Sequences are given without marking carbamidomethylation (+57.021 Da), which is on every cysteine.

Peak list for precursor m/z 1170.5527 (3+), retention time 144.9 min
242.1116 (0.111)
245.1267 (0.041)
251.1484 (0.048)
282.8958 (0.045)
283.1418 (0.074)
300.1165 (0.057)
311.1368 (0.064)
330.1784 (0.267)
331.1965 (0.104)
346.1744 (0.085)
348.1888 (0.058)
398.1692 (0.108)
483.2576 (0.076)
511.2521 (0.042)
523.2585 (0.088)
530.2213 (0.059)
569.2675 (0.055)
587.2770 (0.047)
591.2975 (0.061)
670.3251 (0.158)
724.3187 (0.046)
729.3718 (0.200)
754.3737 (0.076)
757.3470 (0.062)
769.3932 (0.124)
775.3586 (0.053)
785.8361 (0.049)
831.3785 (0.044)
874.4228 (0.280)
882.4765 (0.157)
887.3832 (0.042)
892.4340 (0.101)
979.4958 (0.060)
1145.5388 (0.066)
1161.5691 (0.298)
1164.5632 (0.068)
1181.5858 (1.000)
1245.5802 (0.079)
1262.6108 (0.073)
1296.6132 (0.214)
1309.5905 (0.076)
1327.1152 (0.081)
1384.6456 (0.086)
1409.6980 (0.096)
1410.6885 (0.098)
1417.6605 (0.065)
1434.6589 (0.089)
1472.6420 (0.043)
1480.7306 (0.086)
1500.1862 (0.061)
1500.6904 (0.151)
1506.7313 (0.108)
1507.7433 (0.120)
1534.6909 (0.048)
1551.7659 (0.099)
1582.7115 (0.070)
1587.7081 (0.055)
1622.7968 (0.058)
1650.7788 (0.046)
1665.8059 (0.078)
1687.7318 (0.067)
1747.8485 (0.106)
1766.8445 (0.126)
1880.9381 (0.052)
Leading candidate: ISFYMTNYGEEGTHIGSAAALDPSDIVFGQYR - very strong
Mods: none
Calculated monoisotopic mass: 3508.6245 Da
Mass error: +3.3 ppm
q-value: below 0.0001
Protein: 2-oxoisovalerate dehydrogenase subunit alpha (BCKDHA, A0A671XLX9)
Measured neutral mass: 3508.636 Da
Order not fixed by the main ion series: I1-F3, T6-N7, G9-I15, G16-S17, P23-D25, G29-R32
Assignments:
internal HI: 251.1484
internal FY-CO: 283.1418
internal DPS: 300.1165
internal FY: 311.1368
b3-H2O: 330.1784
b3: 348.1888
internal SFY: 398.1692
a4: 483.2576
b4: 511.2521
y4: 523.2585
y10 2+: 591.2975
y5: 670.3251
y6: 769.3932
y7: 882.4765
y8-H2O: 979.4958
y10-NH3: 1164.5632
y10: 1181.5858
y24 2+: 1245.5802
y11: 1296.6132
y25 2+: 1327.1152
y12: 1409.6980
y27 2+: 1434.6589
y13: 1480.7306
y28 2+: 1500.1862
y28 2+ 13C: 1500.6904
y14: 1551.7659
y15: 1622.7968
y17: 1766.8445
Apparently also in the isolation window: ETGPYQVELTYDGVPIPGSPFTPTAYPVSDPSK (3+, m/z 1170.57): y3 331.1965, y7 729.3718, b7 775.3586, y8 892.4340, y11 1161.5691, y12 1262.6108, y14 1506.7313, y16 1650.7788, y17 1747.8485

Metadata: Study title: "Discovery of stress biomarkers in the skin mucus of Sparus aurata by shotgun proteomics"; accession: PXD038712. The sample was taken from Sparus aurata. The sample: material: skin mucus; treatment: repeated net-handling. Digest: trypsin. Instrument | Q Exactive.